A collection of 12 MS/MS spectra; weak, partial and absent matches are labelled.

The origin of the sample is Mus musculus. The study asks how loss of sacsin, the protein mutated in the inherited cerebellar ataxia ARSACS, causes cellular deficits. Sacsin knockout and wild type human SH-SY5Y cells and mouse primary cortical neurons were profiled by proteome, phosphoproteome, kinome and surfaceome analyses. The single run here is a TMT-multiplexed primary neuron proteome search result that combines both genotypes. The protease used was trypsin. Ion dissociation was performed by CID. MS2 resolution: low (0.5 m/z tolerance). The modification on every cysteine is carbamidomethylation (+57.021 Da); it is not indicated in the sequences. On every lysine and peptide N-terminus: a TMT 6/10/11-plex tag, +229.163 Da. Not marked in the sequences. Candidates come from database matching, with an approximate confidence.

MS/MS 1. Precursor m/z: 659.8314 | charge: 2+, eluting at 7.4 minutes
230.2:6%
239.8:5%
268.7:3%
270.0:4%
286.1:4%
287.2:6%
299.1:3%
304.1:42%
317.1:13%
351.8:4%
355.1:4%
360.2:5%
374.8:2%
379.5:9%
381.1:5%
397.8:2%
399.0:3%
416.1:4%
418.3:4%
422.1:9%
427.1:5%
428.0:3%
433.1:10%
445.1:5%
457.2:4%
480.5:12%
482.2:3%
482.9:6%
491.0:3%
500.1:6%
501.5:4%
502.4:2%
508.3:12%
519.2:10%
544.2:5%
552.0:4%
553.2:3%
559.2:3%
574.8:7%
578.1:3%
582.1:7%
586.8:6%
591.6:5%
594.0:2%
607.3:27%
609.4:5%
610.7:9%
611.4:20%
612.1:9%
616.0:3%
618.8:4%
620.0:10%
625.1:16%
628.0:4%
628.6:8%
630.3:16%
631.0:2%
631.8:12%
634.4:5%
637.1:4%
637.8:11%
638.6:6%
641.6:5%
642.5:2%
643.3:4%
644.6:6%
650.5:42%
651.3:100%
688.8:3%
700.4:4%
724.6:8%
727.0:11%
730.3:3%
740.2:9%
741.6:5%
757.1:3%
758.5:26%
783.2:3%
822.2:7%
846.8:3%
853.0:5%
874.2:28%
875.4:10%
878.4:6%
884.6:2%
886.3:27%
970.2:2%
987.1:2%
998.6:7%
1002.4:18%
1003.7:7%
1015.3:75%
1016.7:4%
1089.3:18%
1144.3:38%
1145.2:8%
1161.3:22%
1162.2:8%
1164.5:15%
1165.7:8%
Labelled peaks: {"y2": 304.1, "y3": 433.1, "y7": 874.2, "y8": 1002.4, "b1": 317.1, "b2": 445.1, "b4": 630.3, "b5": 758.5, "b6": 886.3, "b7": 1015.3, "b8": 1144.3, "y2-H2O": 286.1, "y3-NH3": 416.1, "b2-H2O": 427.1, "b4-H2O": 612.1, "b5-H2O": 740.2, "precursor-H2O++": 650.5, "b8 isotope": 1145.2}
Hits:
1. SQGQQQEER - near certain, 99%
Error: +0.5 ppm
Share of listed intensity explained: 38%
Protein: Nuclear mitotic apparatus protein 1 (Numa1, E9Q7G0)

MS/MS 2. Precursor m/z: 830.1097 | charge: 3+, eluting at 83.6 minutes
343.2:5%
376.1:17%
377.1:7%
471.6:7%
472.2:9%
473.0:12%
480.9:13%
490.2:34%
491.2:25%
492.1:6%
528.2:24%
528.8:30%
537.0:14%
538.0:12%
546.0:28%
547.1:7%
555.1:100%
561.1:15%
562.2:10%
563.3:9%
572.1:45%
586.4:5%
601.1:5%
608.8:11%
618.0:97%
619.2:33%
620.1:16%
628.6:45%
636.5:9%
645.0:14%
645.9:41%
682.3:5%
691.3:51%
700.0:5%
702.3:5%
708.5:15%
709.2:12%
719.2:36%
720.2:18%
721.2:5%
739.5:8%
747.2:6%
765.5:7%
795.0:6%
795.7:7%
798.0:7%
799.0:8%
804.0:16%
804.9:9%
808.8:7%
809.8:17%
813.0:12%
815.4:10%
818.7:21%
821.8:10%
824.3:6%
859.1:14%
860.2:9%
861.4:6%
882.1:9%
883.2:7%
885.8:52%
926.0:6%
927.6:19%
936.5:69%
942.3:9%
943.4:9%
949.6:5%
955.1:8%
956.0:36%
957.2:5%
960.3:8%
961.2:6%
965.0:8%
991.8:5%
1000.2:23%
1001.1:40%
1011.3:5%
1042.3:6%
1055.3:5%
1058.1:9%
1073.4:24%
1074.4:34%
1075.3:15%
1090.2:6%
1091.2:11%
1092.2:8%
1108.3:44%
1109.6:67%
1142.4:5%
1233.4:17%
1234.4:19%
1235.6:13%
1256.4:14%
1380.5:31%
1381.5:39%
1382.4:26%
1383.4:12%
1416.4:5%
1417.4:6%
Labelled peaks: {"y1": 376.1, "y2": 490.2, "y3": 561.1, "y4": 618.0, "y5": 719.2, "y7": 1011.3, "y8": 1108.3, "y9++": 628.6, "y10++": 708.5, "y12++": 815.4, "b3": 572.1, "b7": 960.3, "b9": 1233.4, "b10": 1380.5, "b10++": 691.3, "b11++": 739.5, "b12++": 804.0, "b13++": 885.8, "b16++": 1000.2, "b7-H2O": 942.3, "b8-H2O": 1055.3, "y8++ or b3-NH3": 555.1, "y17++ or b8": 1073.4, "y5 isotope": 720.2}
Hits:
1. ITQSSLTICFPEYTGANK - near certain, 99%
Error: -0.5 ppm
Share of listed intensity explained: 41%
Protein: Guanine nucleotide-binding protein G(i) subunit alpha-2 (Gnai2, P08752)

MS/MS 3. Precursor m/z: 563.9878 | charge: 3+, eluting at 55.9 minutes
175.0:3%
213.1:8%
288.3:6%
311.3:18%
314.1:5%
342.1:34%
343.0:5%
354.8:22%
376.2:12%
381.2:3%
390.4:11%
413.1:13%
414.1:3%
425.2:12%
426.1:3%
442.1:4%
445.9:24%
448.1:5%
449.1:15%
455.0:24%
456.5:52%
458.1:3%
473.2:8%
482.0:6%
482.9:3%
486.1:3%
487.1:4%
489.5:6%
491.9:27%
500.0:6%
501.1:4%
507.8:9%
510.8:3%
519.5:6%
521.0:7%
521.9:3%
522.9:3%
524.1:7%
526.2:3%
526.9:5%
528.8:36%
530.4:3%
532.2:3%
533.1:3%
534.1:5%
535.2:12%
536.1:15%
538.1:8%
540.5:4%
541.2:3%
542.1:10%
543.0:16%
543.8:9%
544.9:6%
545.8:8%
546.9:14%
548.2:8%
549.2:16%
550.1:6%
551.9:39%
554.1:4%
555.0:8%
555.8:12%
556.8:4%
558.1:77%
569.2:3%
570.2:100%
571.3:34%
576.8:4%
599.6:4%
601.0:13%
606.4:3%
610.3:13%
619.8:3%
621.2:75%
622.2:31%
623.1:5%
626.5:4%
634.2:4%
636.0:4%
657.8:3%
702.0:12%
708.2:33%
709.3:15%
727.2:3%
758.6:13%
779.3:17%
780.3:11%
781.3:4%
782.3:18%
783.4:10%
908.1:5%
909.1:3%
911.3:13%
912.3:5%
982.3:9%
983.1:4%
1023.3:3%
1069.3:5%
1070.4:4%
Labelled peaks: {"y1": 175.0, "y3": 425.2, "y3++": 213.1, "y4": 524.1, "y5": 621.2, "y6": 708.2, "y6++": 354.8, "y7": 779.3, "y7++": 390.4, "y8++": 455.0, "y9": 1023.3, "y9+++": 342.1, "b4": 570.2, "b6": 782.3, "b7": 911.3, "b7++": 456.5, "b8": 982.3, "b8++": 491.9, "b9": 1069.3, "b9++": 535.2, "b13++": 758.6, "b12++ or y13++": 702.0, "precursor-H2O+++": 558.1, "y3 isotope": 426.1, "b4 isotope": 571.3, "y5 isotope": 622.2, "y6 isotope": 709.3, "y7 isotope": 780.3, "b6 isotope": 783.4, "b7 isotope": 912.3, "b9 isotope": 1070.4}
Hits:
1. GLGLPDEASPVHLR - near certain, 99%
Error: +0.2 ppm
Share of listed intensity explained: 58%
Protein: Phospholipid phosphatase-related protein type 3 (Plppr3, Q7TPB0)

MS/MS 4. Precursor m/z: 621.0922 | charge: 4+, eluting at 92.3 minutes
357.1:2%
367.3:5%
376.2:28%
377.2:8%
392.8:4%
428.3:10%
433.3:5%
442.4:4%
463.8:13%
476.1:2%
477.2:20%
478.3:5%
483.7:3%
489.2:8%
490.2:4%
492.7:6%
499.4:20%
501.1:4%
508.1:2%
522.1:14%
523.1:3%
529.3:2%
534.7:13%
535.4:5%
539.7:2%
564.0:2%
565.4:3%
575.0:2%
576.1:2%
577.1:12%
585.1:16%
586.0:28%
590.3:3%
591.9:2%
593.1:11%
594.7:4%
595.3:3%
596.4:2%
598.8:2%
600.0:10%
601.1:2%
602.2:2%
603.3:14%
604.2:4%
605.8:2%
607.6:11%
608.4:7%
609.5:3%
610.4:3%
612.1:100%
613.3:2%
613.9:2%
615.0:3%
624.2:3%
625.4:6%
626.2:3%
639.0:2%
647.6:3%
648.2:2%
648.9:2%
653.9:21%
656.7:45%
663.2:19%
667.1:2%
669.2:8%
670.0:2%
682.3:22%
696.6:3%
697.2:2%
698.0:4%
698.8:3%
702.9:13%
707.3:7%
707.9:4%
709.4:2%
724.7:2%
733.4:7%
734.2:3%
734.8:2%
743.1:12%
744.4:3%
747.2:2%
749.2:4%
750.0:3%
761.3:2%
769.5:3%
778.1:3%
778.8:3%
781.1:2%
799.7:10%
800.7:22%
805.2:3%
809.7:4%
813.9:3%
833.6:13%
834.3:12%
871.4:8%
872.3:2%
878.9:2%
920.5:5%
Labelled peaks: {"y1": 376.2, "y2": 477.2, "y12++": 743.1, "b11++": 534.7, "b14++": 656.7, "b13-H2O++": 612.1, "y1 isotope": 377.2, "y2 isotope": 478.3}
Hits:
1. QAAAAAAAAAATAAWTGTTFTK - near certain, 99%
Error: -1.3 ppm
Share of listed intensity explained: 30%
Protein: Zinc finger RNA-binding protein (Zfr, O88532)

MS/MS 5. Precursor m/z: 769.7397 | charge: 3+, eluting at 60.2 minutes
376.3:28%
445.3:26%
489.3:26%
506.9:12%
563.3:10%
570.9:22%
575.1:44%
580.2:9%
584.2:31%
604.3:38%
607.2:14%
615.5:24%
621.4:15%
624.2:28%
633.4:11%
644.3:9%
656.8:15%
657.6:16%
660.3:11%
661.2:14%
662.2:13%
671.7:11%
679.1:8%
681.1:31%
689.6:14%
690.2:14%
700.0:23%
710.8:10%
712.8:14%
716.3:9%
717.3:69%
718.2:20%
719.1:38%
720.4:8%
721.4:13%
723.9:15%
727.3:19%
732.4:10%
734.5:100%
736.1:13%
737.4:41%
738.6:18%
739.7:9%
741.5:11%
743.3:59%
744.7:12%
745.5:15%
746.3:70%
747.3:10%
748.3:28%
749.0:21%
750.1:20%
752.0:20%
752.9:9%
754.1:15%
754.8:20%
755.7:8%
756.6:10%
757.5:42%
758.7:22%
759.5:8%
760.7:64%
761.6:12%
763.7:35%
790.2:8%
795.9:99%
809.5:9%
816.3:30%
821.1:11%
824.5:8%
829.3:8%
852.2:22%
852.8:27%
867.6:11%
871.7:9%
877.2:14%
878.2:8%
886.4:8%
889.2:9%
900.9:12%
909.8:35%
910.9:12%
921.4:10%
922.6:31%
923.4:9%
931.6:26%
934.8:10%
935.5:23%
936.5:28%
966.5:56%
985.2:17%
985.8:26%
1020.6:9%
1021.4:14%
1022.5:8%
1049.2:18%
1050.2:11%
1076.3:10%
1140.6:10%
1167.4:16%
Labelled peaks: {"y1": 376.3, "y2": 489.3, "y3": 604.3, "y4": 717.3, "y5": 816.3, "y8": 1140.6, "y8++": 570.9, "y11++": 752.0, "b8": 1167.4, "b8++": 584.2, "b11++": 746.3, "b12++": 795.9, "b14++": 909.8, "b15++": 966.5, "y12-H2O++": 824.5, "b11-H2O++": 737.4, "precursor-H2O+++": 763.7, "y4 isotope": 718.2}
Hits:
1. THSSYCSDPNLVLDLK - near certain, 99%
Error: -0.4 ppm
Share of listed intensity explained: 31%
Protein: Exocyst complex component 6B (Exoc6b, A6H5Z3)

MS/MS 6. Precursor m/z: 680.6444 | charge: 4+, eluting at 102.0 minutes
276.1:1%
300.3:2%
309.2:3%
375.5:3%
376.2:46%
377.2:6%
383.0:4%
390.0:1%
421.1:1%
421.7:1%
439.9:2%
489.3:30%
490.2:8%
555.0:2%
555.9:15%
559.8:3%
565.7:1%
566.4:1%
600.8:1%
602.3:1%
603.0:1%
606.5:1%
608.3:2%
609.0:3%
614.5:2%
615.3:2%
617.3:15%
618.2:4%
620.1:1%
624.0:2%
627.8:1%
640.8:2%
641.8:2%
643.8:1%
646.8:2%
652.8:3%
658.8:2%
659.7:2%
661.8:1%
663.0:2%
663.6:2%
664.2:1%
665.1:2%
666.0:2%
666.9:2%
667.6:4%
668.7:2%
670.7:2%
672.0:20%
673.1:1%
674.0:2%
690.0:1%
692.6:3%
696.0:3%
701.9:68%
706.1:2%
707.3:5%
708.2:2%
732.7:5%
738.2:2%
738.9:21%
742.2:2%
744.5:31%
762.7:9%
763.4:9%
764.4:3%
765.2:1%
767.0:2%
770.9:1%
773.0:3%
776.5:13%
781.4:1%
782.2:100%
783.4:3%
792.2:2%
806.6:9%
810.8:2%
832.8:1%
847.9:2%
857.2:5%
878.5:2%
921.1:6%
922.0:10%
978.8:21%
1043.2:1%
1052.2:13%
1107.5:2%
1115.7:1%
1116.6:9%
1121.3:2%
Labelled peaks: {"y1": 376.2, "y2": 489.3, "y3": 617.3, "y3++": 309.2, "y5": 878.5, "y7++": 555.0, "b8++": 555.9, "b12++": 762.7, "b13++": 806.6, "b14++": 857.2, "b15++": 922.0, "b16++": 978.8, "b17++": 1052.2, "b18++": 1116.6, "y1 isotope": 377.2, "y2 isotope": 490.2, "y3 isotope": 618.2}
Hits:
1. DLGNLVLRPFGLSTENFQIK - near certain, 99%
Error: +0.4 ppm
Share of listed intensity explained: 35%
Protein: Tetratricopeptide repeat protein 1 (Ttc1, Q91Z38)

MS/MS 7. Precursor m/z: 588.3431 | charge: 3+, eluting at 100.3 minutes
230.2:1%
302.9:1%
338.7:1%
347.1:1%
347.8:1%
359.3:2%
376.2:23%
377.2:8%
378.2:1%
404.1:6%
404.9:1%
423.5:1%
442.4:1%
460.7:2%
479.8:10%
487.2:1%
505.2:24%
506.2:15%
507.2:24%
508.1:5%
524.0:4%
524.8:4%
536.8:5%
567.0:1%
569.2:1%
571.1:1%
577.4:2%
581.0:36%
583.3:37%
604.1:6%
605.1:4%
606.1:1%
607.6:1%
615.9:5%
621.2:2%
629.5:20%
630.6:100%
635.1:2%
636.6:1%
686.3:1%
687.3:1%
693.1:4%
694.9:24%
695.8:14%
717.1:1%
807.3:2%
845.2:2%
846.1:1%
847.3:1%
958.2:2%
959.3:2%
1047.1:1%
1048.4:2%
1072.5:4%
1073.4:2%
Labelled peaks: {"y1": 376.2, "y2": 505.2, "y3": 604.1, "b7++": 524.0, "b9++": 629.5, "y1 isotope": 377.2}
Hits:
1. SFWGPLELVEK - very likely, 90%
Error: +0.2 ppm
Share of listed intensity explained: 20%
Protein: Protein RUFY3 (Rufy3, Q9D394)

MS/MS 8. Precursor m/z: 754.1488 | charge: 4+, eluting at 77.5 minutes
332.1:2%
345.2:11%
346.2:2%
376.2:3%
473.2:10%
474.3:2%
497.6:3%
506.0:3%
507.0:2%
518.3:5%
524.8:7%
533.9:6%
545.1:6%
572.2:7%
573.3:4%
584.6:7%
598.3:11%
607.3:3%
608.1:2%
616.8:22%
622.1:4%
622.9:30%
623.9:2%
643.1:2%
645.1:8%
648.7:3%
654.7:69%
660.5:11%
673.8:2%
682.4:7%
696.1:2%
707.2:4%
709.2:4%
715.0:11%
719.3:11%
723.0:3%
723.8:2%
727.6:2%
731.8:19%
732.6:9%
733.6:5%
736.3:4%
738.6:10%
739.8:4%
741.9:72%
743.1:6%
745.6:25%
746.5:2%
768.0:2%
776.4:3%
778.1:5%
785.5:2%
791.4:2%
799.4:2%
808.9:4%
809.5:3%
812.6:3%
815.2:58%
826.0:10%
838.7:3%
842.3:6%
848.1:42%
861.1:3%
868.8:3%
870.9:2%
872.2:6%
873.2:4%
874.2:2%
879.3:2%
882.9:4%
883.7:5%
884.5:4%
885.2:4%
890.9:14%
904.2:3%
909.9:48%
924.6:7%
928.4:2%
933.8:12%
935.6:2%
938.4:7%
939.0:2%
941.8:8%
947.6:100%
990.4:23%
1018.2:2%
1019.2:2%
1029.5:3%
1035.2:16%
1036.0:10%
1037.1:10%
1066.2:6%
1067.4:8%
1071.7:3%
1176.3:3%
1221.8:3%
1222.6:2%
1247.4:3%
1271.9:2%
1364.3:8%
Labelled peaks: {"y3": 345.2, "y4": 473.2, "y5": 572.2, "y9": 1035.2, "y13++": 731.8, "b12++": 776.4, "b14++": 882.9, "b15++": 933.8, "b16++": 990.4, "b5-H2O": 719.3, "y15++ or b13++": 826.0, "y4 isotope": 474.3, "y5 isotope": 573.3, "y9 isotope": 1036.0}
Hits:
1. VTGLHQQPLCTSVNTIYDNAVQGLR - near certain, 99%
Error: +0.2 ppm
Share of listed intensity explained: 15%
Protein: Leucine-rich repeat-containing protein 59 (Lrrc59, Q922Q8)

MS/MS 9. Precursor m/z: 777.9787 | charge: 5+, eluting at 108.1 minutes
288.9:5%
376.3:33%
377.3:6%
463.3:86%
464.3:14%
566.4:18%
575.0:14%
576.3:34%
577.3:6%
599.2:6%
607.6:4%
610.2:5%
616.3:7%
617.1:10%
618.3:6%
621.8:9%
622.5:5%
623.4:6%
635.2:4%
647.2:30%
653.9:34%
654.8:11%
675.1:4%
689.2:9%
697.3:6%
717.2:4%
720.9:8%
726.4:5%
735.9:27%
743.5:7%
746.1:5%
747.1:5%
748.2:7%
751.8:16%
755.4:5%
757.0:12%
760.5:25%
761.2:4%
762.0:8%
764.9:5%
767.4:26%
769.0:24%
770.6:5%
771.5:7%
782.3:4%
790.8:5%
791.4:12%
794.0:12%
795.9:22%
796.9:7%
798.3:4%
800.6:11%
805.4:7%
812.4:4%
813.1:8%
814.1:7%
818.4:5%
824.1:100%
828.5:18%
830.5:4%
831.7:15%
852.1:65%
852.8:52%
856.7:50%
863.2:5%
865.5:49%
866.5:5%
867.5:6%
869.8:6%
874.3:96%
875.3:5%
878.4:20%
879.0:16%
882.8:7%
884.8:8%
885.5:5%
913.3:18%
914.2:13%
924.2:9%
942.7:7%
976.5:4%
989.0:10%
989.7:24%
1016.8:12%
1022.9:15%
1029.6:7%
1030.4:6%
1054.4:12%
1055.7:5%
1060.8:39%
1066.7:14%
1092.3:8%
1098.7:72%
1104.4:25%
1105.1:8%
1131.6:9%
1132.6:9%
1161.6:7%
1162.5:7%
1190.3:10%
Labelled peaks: {"y1": 376.3, "y2": 463.3, "y3": 576.3, "y9++": 575.0, "y27+++": 989.0, "b16++": 1105.1, "b17++": 1161.6, "b18++": 1190.3, "y1 isotope": 377.3, "y2 isotope": 464.3, "y3 isotope": 577.3}
Hits:
1. ECENCDCLQGFQLTHSLGGGTGSGMGTLLISK - near certain, 98%
Error: +0.0 ppm
Share of listed intensity explained: 15%
Protein: Tubulin beta-3 chain (Tubb3, Q9ERD7)

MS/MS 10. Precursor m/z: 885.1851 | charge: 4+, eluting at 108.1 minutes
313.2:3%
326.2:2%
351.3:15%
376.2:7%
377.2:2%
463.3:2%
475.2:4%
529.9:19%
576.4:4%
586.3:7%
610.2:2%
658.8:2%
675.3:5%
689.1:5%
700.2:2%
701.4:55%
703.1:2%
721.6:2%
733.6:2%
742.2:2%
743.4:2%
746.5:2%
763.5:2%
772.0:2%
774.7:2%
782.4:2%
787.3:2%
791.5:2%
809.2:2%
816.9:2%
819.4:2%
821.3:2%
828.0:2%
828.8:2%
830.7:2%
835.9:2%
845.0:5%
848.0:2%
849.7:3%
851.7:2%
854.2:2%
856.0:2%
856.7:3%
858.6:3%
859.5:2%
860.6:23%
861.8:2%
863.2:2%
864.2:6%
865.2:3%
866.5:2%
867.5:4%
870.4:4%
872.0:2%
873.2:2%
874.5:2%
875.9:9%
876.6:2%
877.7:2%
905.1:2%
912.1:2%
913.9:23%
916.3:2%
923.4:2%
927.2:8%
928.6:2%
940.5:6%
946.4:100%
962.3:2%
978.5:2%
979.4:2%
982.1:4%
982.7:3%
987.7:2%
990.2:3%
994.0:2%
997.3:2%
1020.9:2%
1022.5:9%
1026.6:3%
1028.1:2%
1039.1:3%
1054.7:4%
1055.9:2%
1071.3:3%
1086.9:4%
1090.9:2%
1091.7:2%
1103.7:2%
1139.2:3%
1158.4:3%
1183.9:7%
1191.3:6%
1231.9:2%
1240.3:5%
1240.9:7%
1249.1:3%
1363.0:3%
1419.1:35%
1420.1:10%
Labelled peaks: {"y1": 376.2, "y2": 475.2, "y4": 701.4, "y4++": 351.3, "y5++": 529.9, "b19++": 1419.1, "precursor-H3PO4++++": 860.6, "y1 isotope": 377.2}
Hits:
1. NIDQSEFEGFS[Phospho]FVNS[Phospho]EFLKPEVK - likely, 75%
2. NIDQS[Phospho]EFEGFSFVNS[Phospho]EFLKPEVK - long shot, 20%
Protein: Isoform Beta-II of Protein kinase C beta type (Prkcb, P68404-2)

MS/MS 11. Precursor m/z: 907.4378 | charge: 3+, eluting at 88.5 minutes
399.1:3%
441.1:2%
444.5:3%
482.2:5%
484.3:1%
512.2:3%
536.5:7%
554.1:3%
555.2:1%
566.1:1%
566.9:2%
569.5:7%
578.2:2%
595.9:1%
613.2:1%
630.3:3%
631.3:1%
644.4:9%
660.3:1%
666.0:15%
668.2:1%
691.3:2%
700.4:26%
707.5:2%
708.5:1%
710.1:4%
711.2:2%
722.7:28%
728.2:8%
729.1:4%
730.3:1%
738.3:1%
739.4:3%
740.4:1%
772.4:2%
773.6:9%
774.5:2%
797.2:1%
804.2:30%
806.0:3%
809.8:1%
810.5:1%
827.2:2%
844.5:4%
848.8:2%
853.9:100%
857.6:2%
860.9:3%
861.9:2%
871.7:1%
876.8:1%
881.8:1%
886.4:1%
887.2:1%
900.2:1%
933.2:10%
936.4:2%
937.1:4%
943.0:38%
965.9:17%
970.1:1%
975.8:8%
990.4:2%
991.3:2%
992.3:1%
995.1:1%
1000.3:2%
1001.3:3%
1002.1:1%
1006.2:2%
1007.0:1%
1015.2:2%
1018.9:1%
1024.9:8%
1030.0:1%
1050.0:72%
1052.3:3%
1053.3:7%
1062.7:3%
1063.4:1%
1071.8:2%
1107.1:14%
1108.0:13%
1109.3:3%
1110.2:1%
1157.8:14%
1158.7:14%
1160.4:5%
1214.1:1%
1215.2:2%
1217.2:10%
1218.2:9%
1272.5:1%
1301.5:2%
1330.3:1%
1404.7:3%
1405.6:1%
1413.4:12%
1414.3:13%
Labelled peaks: {"y4": 578.2, "y5": 691.3, "y9": 1160.4, "b13++": 860.9, "b15++": 965.9}
Hits:
1. YEPDSANPDTLQCPIVLCGWR - very likely, 90%
Error: -0.8 ppm
Share of listed intensity explained: 5%
Protein: RNA cytosine C(5)-methyltransferase NSUN2 (Nsun2, Q1HFZ0)

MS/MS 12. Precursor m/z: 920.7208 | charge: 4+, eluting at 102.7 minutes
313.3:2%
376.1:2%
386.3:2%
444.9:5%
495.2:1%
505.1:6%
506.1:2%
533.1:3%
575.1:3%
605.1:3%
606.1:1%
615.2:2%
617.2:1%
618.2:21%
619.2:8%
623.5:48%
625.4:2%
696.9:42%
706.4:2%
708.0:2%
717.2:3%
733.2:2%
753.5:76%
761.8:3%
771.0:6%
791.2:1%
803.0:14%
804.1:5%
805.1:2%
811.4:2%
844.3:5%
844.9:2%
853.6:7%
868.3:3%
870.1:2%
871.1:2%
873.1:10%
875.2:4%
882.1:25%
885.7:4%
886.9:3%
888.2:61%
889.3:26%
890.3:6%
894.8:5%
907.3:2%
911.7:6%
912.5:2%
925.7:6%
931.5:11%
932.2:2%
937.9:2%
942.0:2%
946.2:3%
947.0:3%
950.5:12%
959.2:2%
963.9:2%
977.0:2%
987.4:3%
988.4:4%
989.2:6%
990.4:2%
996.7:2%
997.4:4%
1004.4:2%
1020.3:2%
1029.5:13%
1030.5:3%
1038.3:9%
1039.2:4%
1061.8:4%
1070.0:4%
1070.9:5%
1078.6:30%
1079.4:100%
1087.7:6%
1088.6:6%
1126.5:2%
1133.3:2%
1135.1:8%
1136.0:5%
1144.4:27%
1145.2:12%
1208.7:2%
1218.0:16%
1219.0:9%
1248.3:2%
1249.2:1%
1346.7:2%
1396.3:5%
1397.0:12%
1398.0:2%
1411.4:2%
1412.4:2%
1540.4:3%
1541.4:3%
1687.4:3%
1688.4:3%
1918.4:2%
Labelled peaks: {"y6": 888.2, "y6++": 444.9, "y7++": 623.5, "y8++": 696.9, "y9++": 753.5, "y10++": 803.0, "y11++": 853.6, "y12++": 882.1, "y15++": 1070.9, "y16++": 1135.1, "b3": 575.1, "b15++": 894.8, "b18++": 1038.3, "b20++": 1144.4, "b21++": 1218.0, "b22++": 1397.0, "b16-H2O++": 950.5, "b19-H2O++": 1079.4, "b9-NH3 or b18-H2O++": 1029.5, "y6 isotope": 889.3}
Hits:
1. TEDGTANAGSDYEFTEGTVIFKPGETQK - near certain, 99%
Error: +0.9 ppm
Share of listed intensity explained: 62%